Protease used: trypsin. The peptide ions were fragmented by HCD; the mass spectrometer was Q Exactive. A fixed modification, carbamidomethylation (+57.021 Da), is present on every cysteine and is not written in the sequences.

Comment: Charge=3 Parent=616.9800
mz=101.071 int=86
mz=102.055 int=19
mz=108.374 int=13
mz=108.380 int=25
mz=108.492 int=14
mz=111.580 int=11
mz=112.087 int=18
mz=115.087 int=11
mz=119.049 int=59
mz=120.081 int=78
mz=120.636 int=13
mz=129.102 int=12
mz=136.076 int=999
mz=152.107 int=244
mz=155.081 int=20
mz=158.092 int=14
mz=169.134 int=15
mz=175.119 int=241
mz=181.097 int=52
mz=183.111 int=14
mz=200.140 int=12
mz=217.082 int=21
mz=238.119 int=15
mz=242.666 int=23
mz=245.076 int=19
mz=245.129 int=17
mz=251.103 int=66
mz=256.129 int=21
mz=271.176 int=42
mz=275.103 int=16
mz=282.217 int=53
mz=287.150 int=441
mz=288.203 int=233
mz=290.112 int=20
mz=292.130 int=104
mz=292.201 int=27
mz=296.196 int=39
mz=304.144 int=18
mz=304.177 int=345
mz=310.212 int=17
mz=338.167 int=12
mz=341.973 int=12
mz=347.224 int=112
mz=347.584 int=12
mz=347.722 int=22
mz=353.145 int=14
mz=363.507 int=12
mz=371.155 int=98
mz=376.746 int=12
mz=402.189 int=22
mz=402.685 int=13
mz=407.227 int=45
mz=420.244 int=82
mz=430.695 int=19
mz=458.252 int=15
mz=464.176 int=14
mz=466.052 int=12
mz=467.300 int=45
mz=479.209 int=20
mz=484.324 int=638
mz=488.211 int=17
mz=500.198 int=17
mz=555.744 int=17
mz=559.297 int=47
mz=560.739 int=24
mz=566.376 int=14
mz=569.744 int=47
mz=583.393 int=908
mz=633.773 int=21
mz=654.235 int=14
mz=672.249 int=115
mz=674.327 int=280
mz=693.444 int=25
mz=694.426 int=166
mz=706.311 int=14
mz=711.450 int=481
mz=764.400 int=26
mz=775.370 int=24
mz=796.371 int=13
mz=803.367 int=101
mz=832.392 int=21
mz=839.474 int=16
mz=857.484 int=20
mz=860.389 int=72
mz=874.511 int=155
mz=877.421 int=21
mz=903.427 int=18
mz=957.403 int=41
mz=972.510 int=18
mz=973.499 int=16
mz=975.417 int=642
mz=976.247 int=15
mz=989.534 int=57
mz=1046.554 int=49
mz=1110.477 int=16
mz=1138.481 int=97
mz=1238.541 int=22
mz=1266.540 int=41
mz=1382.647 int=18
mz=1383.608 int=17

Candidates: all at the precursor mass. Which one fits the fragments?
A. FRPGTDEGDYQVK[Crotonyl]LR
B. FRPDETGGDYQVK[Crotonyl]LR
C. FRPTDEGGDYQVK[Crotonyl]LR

Candidate A, FRPGTDEGDYQVK[Crotonyl]LR. b and y ions matched in the spectrum: 24 for A, 21 for B and 22 for C.

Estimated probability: 99%
Annotated peaks: 101.07: imm Q, 102.06: imm E, 112.09: imm R-NH3, 120.08: imm F, 136.08: imm Y, 155.08: PG internal, 158.09: y1-NH3, 175.12: y1, 217.08: TD internal, 238.12: PGT-H2O internal, 242.67: y3++, 245.08: DE internal, 256.13: PGT internal, 271.18: y2-NH3, 282.22: K[Crotonyl]L-CO internal, 287.15: b2-NH3, 288.20: y2, 292.13: YQ internal, 292.20: y4++, 296.20: VK[Crotonyl] internal, 304.18: b2, 310.21: K[Crotonyl]L internal, 371.16: PGTD internal, 402.19: b7++, 430.70: b8++, 458.25: b4, 464.18: GDYQ internal, 467.30: y3-NH3, 479.21: b9-H2O++, 484.32: y3, 488.21: b9++, 500.20: PGTDE internal, 559.30: b5, 560.74: b10-H2O++, 569.74: b10++, 583.39: y4, 633.77: b11++, 674.33: b6, 694.43: y5-NH3, 711.45: y5, 775.37: a7, 803.37: b7, 832.39: a8, 857.48: y6-NH3, 860.39: b8, 874.51: y6, 957.40: b9-H2O, 972.51: y7-NH3, 975.42: b9, 989.53: y7, 1046.55: y8, 1138.48: b10, 1238.54: a11, 1266.54: b11